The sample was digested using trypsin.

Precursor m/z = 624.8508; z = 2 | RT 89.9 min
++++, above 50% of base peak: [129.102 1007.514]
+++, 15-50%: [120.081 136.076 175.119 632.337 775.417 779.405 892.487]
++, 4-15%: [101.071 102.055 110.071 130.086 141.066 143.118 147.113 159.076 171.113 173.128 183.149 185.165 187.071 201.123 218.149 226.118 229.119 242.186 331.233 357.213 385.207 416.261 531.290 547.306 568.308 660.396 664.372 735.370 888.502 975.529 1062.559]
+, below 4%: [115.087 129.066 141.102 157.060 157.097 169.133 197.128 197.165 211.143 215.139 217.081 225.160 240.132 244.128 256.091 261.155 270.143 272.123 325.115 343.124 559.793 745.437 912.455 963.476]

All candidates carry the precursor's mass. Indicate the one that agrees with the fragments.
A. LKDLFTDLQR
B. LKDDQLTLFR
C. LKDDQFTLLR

Candidate A, LKDLFTDLQR. Compare the matched b and y ions: 10 for A, 6 for B and 6 for C.

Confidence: 0.99
Interpreted peaks: y1 = 175.119, y3 = 416.261, y4 = 531.290, y5 = 632.337, y6 = 779.405, y7 = 892.487, y8 = 1007.514, y9^2+ = 568.308, b2 = 242.186, b3 = 357.213, y9-17^2+ = 559.793, b2-17 = 225.160, imm(Q) = 101.071, imm(F) = 120.081